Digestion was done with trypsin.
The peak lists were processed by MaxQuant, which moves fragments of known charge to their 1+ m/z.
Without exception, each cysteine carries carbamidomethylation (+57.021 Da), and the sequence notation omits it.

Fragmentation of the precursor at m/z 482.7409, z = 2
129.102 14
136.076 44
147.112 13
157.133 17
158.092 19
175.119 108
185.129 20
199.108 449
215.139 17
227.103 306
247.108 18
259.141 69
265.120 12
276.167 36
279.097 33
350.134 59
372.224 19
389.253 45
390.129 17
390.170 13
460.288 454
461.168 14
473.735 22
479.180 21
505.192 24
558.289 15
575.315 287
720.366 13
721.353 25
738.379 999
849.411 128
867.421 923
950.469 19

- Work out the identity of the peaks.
  imm(Y) (136.076), internal AL-CO (157.133), y1-NH3 (158.092), y1 (175.119), internal AL (185.129), a2 (199.108), internal LT (215.139), b2 (227.103), y2-NH3 (259.141), y2 (276.167), internal YD (279.097), internal YDA (350.134), y3-NH3 (372.224), y3 (389.253), b3 (390.170), y4 (460.288), precursor-H2O²⁺ (473.735), internal EYDA (479.180), b4 (505.192), y5-NH3 (558.289), y5 (575.315), y6-H2O (720.366), y6-NH3 (721.353), y6 (738.379), y7-H2O (849.411), y7 (867.421)

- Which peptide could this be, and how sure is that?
  PEYDALTR
Certainty: confident

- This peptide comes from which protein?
  Obg-like ATPase 1 (LOC118267259, A0A9R0E5I7, Spodoptera frugiperda), residues 180 to 187; it is shared, with other genes numbering 4.

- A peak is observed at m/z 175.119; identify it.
  That peak, m/z 175.119, is y1: the last residue (R), charge 1+.